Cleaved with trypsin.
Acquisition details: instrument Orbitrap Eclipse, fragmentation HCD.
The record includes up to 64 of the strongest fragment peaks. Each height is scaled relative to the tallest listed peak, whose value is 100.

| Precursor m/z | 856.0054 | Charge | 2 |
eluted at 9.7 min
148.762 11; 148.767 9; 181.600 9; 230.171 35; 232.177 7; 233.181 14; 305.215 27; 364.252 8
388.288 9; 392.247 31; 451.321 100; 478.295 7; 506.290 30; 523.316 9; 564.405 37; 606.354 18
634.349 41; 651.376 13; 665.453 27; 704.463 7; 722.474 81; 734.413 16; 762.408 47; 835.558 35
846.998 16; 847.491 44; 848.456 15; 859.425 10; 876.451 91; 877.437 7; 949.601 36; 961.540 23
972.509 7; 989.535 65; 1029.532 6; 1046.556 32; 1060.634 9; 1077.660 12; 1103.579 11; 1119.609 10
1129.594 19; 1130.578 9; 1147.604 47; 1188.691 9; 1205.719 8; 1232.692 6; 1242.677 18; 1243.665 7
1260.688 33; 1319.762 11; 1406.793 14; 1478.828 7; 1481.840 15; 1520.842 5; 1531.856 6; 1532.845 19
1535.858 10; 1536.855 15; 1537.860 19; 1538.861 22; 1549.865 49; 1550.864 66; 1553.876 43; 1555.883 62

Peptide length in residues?
10 residues in total.

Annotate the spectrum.
y1 +K(tmtpro) 451.321, y2 +I 564.405, y3 +T 665.453, y4 +G 722.474, y5 +L 835.558, y6 +N 949.601, y7 +Q 1077.660, y8 +Q 1205.719, y9 +N 1319.762, b1 +(tmtpro)-S 392.247, b2 +N 506.290, b3 +Q 634.349, b4 +Q 762.408, b5 +N 876.451, b6 +L 989.535, b7 +G 1046.556, b8 +T 1147.604, b9 +I 1260.688, y4-H2O 704.463, y7-NH3 1060.634, y8-NH3 1188.691, y9-H2O(2+) 651.376, b5-NH3 859.425, b6-NH3 972.509, b7-NH3 1029.532, b8-H2O 1129.594, b8-NH3 1130.578, b9-H2O 1242.677, b9-NH3 1243.665, a1 364.252, a2 478.295, a3 606.354, a4 734.413, a5 848.456, a6 961.540, a8 1119.609, a9 1232.692, prec-H2O(2+) 846.998, prec-NH3(2+) 847.491, tag ion 305.215

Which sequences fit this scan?
(tmtpro)-SNQQNLGTIK(tmtpro)
Certainty: secure, 99%
Runners-up: none

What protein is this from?
Ribonucleoside-diphosphate reductase large subunit (Rrm1, P07742), residues 415 to 424.

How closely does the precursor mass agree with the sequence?
The calculated m/z comes out at 856.0033, for an error of +2.4 ppm.